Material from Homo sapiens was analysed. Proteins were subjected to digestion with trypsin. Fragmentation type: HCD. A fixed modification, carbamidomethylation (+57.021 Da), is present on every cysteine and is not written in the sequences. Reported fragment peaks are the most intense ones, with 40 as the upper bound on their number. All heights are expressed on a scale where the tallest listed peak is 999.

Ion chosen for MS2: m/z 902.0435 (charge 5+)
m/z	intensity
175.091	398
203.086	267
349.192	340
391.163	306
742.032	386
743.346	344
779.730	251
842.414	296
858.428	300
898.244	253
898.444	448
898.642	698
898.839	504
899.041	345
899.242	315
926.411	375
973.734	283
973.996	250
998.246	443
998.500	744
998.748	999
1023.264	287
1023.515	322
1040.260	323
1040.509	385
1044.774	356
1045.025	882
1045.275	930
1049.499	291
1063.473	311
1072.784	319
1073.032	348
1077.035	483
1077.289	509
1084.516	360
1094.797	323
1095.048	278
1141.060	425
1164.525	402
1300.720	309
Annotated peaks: 349.192 [y3 +MAK] | 926.411 [y7] | 1063.473 [y8 +H] | 1164.525 [y9 +T] | 1084.516 [y19²⁺] | 1141.060 [y20²⁺ +L] | 203.086 [b2 +MA] | 175.091 [a2] | 898.444 [prec-H2O⁵⁺] | 898.642 [prec-NH3⁵⁺] | 898.839 [prec-NH3⁵⁺ 13C] | 899.041 [prec-NH3⁵⁺ 13C2] | 899.242 [prec-NH3⁵⁺ 13C3]
Interpretation: MAQSVVEVMEDSKGKVQEHLLANGVDLTSFVTHFEWDMAK - 60%